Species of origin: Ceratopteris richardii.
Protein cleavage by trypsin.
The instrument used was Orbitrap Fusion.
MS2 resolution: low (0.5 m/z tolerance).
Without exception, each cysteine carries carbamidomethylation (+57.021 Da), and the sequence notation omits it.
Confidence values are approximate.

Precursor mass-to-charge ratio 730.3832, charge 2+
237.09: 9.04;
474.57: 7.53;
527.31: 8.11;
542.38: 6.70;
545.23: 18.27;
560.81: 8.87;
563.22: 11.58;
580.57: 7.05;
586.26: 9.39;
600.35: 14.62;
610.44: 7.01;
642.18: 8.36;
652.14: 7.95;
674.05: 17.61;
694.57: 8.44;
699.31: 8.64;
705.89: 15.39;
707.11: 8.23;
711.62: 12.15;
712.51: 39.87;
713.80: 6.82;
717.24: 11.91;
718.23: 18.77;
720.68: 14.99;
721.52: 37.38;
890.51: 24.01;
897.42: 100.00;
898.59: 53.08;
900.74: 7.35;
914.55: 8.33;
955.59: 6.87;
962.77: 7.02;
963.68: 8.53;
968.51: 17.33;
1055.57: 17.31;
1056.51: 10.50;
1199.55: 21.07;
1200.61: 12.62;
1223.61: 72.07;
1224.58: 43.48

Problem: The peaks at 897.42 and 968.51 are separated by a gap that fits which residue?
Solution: Gap of 71.09 observed, consistent with residue mass 71.04 for alanine (A).

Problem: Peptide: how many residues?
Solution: Peptide length = 13 residues.

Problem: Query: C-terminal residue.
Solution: Arginine, i.e. R.

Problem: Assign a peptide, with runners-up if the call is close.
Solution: LFGSSAPTLTFYR
Confidence: very high

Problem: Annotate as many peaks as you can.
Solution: 545.23 = b6-H2O, 563.22 = b6, 586.26 = y4, 600.35 = y11++, 642.18 = b7-H2O, 674.05 = y12++, 699.31 = y5, 721.52 = p-H2O++, 897.42 = y7, 898.59 = y7 isotope, 968.51 = y8, 1055.57 = y9, 1056.51 = y9 isotope, 1199.55 = y11, 1200.61 = y11 isotope

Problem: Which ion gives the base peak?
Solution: m/z 897.42: y7, the last 7 residues (PTLTFYR), charge 1+.

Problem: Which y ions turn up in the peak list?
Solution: y4, y5, y7, y8, y9, y11 and y12.